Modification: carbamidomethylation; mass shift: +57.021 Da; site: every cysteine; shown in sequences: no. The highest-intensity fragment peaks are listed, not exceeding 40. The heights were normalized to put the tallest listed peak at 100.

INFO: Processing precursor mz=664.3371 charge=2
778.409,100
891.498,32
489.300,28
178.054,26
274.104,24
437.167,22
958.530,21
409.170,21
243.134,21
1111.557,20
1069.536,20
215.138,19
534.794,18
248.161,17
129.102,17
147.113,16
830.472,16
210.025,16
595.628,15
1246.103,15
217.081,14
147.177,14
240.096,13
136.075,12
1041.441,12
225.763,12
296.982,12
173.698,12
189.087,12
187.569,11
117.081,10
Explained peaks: 147.113 is y1 | 778.409 is y7 | 891.498 is y8 | 1111.557 is y10 | 217.081 is b2 | 274.104 is b3 | 437.167 is b4 | 129.102 is y1-H2O | 189.087 is a2 | 409.170 is a4 | 136.075 is Imm-Y
Ranked matches:
#1 SEGYIPSNYVAK 60%

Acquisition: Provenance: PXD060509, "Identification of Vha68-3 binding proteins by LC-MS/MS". Source organism: Drosophila melanogaster. Conditions of this sample: strain: S2 cell line; material: cells; extract: anti-HA immunoprecipitate, in-gel digest. The peptides result from digestion with trypsin. The spectra were recorded on Orbitrap Fusion Lumos. Charge deconvolution was applied to those fragments whose charge was readable.